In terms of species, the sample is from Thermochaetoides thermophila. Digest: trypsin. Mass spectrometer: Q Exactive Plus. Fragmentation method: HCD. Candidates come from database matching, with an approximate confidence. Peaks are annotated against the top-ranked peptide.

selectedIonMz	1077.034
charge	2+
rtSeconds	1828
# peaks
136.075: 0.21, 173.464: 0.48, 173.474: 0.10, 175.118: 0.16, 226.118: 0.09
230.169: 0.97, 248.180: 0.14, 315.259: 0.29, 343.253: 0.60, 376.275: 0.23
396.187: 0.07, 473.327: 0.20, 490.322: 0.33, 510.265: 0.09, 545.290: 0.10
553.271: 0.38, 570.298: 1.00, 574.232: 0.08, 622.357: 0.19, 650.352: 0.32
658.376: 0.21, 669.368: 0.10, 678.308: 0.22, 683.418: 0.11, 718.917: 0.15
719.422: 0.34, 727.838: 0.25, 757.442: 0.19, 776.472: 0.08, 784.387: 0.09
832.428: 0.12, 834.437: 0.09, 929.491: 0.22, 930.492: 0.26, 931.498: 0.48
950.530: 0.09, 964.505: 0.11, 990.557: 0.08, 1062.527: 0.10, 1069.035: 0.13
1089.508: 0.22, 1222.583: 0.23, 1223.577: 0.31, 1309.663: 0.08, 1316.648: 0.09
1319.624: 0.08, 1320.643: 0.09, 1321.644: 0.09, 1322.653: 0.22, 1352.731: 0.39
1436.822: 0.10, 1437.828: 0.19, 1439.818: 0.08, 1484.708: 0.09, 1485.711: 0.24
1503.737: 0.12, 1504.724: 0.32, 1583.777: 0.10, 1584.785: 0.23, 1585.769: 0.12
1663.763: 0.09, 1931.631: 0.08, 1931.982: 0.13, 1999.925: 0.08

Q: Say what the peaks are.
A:
ion	m/z
y1 +R	175.12
y5	570.30
y6 +V	669.37
y7 +Y	832.43
y8 +V	931.50
y14	1663.76
b1 +[TMT6plex]-L	343.25
b2 +F	490.32
b3 +C[Carbamidomethyl]	650.35
b5 +PS	834.44
b8 +C[Carbamidomethyl]LD	1222.58
b9 +V	1321.64
b10 +Y	1484.71
b11 +V	1583.78
y5-NH3	553.27
y13-H2O	1485.71
a1	315.26
a3	622.36
int PPNS	396.19
Imm-Y	136.08
intact tag	230.17
b8 isotope	1223.58

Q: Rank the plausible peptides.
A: [TMT6plex]-LFC[Carbamidomethyl]PSC[Carbamidomethyl]LDVYVPPNSR
Estimated confidence: high

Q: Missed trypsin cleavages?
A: Zero missed sites.

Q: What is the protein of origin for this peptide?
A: Casein kinase II subunit beta (CTHT_0044420, G0S938, Chaetomium thermophilum), residues 164 to 179.

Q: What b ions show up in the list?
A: b1, b2, b3, b5, b8, b9, b10 and b11.